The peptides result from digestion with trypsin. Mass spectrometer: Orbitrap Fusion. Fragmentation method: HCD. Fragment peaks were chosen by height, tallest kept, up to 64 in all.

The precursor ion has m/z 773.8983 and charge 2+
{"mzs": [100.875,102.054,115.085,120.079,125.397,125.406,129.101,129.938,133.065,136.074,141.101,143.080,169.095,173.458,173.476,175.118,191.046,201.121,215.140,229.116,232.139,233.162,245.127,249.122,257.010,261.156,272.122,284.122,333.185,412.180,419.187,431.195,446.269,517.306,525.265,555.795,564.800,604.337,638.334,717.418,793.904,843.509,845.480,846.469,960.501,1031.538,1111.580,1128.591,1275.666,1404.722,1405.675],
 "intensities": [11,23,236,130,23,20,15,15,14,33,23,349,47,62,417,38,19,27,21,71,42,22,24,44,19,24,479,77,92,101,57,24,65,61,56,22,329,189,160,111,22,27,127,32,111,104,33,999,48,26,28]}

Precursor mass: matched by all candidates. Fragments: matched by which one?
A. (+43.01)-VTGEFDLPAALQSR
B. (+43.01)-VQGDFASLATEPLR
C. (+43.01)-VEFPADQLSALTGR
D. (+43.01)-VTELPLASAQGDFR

The answer is (+43.01)-VEFPADQLSALTGR, option C.

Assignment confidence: 0.85
Labelled peaks:
ion	m/z
Imm-E	102.054
a1	115.085
Imm-F	120.079
int. PA-CO	141.101
b1	143.080
int. PA	169.095
y1	175.118
int. LS	201.121
int. LT	215.140
y2	232.139
int. FP	245.127
b2	272.122
int. PAD	284.122
y3	333.185
int. PADQ	412.180
b3	419.187
y4	446.269
y5	517.306
int. PADQL	525.265
y11-H2O++	555.795
y11++	564.800
y6	604.337
y12++	638.334
y7	717.418
y8	845.480
y9	960.501
y10	1031.538
y11	1128.591
y12	1275.666